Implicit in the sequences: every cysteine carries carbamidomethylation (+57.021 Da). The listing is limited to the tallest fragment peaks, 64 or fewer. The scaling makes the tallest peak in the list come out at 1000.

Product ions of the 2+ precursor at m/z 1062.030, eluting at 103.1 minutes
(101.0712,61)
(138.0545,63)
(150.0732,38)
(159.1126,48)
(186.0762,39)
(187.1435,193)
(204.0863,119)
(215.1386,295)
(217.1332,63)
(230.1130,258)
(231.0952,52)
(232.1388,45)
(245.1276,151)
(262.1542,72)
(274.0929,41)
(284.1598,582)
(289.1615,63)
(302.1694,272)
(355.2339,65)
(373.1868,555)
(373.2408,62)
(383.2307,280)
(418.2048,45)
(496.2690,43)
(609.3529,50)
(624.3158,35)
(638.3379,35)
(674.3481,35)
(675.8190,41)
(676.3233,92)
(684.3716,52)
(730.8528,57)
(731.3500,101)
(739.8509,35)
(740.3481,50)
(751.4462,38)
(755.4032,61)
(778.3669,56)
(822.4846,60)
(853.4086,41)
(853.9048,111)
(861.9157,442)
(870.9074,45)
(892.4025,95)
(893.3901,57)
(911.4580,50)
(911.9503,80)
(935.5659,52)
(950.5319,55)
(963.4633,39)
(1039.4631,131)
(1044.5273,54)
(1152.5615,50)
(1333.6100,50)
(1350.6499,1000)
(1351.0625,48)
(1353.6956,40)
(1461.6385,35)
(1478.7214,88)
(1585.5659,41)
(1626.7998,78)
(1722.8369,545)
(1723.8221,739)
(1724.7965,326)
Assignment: TLSVPFQPTLFNCTVENR (very strong)
Molecular formula: C94H147N25O29S | Calculated monoisotopic mass: 2122.0517 Da | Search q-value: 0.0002
Annotated peaks:
  101.0712 Imm-Q
  187.1435 a2
  215.1386 b2
  217.1332 int. PF-CO
  245.1276 int. PF
  284.1598 b3-H2O
  289.1615 y2
  302.1694 b3
  373.1868 int. PFQ
  383.2307 b4-H2O
  418.2048 y3
  675.8190 y11^2
  684.3716 int. PFQPTL
  730.8528 y12-H2O^2
  731.3500 y12-NH3^2
  739.8509 y12^2
  740.3481 y12^2+i
  755.4032 b7-H2O
  853.4086 y14-NH3^2
  861.9157 y14^2
  892.4025 y7
  911.4580 y15^2
  1039.4631 y8
  1152.5615 y9
  1333.6100 y11-NH3
  1350.6499 y11
  1478.7214 y12
  1722.8369 y14

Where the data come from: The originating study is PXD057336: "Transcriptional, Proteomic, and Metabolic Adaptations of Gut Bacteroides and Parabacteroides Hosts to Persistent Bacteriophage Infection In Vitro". The proteins had been digested by trypsin. Spectra from Orbitrap Exploris 480, fragmentation method HCD.